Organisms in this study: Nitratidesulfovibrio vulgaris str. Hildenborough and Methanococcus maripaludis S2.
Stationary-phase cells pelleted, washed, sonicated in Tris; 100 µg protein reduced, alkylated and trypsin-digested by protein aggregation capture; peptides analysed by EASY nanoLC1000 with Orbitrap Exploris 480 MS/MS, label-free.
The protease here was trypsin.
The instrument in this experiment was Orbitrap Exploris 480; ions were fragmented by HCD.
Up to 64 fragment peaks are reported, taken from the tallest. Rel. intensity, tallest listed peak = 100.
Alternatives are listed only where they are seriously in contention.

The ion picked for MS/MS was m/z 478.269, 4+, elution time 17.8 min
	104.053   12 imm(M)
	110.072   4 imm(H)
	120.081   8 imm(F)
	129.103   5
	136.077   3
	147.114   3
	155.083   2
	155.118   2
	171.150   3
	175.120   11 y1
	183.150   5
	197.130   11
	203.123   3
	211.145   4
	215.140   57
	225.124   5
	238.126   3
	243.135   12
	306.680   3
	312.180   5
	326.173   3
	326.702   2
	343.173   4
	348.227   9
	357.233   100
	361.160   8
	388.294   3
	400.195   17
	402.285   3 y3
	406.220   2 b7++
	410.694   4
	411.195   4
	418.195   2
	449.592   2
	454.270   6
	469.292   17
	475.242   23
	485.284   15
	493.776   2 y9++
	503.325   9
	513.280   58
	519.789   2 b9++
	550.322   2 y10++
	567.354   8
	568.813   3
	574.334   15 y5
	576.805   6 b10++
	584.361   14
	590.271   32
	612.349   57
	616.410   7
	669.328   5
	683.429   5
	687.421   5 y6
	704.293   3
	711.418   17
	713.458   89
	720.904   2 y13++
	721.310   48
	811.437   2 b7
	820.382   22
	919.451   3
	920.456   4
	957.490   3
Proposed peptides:
#1 FGHKPLMINNAIGDKVR: fairly high, 90%
Formula: C85H140N26O22S
Intensity explained: 9%
Bonds covered: 9 of 16
Protein's organism: Methanococcus maripaludis
Measured neutral mass: 1909.047 Da
Stretches of unproven order: F1-K4, P5-M7, G13-D14, K15-V16
Probably co-isolated: RADGIVVMDYHR [z=3] - 312.18 [y2] | 343.17 [b3] | 400.20 [b4] | 475.24 [y3] | 513.28 [b5] | 590.27 [y4] | 612.35 [b6] | 711.42 [b7] | 721.31 [y5] | 820.38 [y6] | 919.45 [y7] | 957.49 [b9]